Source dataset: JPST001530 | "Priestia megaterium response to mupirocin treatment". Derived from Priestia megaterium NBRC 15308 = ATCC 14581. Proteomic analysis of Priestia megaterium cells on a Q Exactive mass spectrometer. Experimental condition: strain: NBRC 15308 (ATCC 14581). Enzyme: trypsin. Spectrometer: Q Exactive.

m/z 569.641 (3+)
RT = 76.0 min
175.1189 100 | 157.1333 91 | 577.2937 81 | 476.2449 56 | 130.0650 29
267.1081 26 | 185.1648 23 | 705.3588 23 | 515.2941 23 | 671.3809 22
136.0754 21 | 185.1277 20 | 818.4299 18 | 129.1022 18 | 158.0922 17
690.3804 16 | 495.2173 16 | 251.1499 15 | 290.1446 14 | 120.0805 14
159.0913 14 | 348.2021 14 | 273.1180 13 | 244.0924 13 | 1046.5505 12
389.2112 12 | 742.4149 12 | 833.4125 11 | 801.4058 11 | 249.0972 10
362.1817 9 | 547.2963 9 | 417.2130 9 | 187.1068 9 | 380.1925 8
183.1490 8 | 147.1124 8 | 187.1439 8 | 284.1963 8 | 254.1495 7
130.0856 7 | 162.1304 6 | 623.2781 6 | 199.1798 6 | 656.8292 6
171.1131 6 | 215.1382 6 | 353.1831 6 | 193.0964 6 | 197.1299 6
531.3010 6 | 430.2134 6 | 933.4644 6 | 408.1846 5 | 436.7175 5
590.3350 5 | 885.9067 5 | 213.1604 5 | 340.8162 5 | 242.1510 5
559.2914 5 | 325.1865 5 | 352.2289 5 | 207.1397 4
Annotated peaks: {"y1 +R": 175.1189, "y2 +D": 290.1446, "y3 +V": 389.2112, "y4 +S": 476.2449, "y5 +T": 577.2937, "y6 +L": 690.3804, "y7 +Q": 818.4299, "y8 +D": 933.4644, "y9 +L": 1046.5505, "y11^2+ +HE": 656.8292, "b2 +AL": 185.1277, "y1-17": 158.0922, "y2-17": 273.1180, "y5-18": 559.2914, "y7-17": 801.4058, "a2": 157.1333, "int(SV)": 187.1068, "int(LT-28)": 187.1439, "int(LT-18)": 197.1299, "int(LT)": 215.1382, "int(QL)": 242.1510, "int(DQ)": 244.0924, "int(HE-18)": 249.0972, "int(LH)": 251.1499, "int(HE)": 267.1081, "int(PLH)": 348.2021, "int(LHE-18)": 362.1817, "int(LHE)": 380.1925, "int(HELD)": 495.2173, "int(PLHELD)": 705.3588}
Ranking: {"ALPLHELDQLTSVDR": "very high"}
Modified residues: none
Matched intensity: 66%
Cleavages seen: 11 of 14
Source protein: DUF2529 domain-containing protein (BG04_2171, A0A0B6APR6)
Organism: Priestia megaterium
Neutral mass: 1705.901 Da